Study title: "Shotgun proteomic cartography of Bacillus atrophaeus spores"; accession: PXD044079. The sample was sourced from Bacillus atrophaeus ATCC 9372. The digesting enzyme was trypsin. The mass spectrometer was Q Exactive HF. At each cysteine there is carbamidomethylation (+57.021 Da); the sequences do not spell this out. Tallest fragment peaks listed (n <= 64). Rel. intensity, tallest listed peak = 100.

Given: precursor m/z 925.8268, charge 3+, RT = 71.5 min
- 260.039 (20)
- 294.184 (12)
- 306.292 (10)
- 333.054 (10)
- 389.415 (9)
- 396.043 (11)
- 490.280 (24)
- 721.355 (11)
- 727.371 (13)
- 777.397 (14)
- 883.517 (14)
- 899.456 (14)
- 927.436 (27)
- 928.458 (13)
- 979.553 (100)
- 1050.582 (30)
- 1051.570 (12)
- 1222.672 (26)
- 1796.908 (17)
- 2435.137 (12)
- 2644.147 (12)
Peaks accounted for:
m/z 979.553: y9
m/z 490.280: y9++
m/z 1050.582: y10
m/z 1222.672: y12
m/z 727.371: b6
m/z 777.397: b14++
m/z 1796.908: b17
Sequence: LRQEAEAEKQAGEITAAPPVPETALR, probability 0.60
Measured neutral mass: 2774.459 Da